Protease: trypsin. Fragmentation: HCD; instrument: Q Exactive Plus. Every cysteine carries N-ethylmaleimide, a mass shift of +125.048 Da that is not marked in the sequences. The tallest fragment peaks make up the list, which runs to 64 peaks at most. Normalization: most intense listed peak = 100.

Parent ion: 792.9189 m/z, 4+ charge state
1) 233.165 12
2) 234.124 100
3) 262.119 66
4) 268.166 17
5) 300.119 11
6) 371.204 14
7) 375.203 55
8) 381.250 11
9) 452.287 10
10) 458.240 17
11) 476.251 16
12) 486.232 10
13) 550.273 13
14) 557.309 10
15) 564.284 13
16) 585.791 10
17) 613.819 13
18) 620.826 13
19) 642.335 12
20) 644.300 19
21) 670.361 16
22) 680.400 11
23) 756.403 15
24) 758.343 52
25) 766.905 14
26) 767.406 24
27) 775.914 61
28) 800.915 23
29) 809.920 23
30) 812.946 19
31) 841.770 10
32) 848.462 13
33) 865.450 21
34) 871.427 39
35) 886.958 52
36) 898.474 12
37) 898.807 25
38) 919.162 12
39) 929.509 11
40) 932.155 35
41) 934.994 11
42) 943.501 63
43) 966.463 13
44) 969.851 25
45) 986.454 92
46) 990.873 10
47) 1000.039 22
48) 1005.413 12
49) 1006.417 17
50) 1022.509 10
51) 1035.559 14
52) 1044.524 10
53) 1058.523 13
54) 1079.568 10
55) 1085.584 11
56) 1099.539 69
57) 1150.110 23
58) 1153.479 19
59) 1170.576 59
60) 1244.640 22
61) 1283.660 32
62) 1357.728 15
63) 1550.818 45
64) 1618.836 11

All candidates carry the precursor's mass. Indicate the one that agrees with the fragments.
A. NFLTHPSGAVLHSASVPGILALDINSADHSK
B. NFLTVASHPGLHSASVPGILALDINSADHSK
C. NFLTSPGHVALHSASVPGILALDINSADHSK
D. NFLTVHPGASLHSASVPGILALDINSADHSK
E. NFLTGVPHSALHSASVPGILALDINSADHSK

B
Count the b and y ions that match: 26 for A, 29 for B, 26 for C, 27 for D and 26 for E.

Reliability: 99%
Annotated peaks: 234.124 = a2, 262.119 = b2, 268.166 = internal PGL, 371.204 = y3, 375.203 = b3, 381.250 = internal PGIL, 452.287 = internal PGILA, 458.240 = b4-H2O, 476.251 = b4, 486.232 = y4, 550.273 = y10++, 557.309 = b5-H2O, 585.791 = y11++, 642.335 = y12++, 644.300 = y6, 758.343 = y7, 766.905 = y15-H2O++, 767.406 = y15-NH3++, 775.914 = y15++, 800.915 = b16-H2O++, 809.920 = b16++, 841.770 = y25+++, 865.450 = y26+++, 871.427 = y8, 886.958 = b18++, 898.474 = y27+++, 898.807 = y27+++ isotope, 932.155 = y28+++, 934.994 = b19-NH3++, 943.501 = b19++, 969.851 = y29+++, 986.454 = y9, 1000.039 = b20++, 1035.559 = b21++, 1099.539 = y10, 1150.110 = y23++, 1170.576 = y11, 1283.660 = y12, 1550.818 = y15, 1618.836 = b16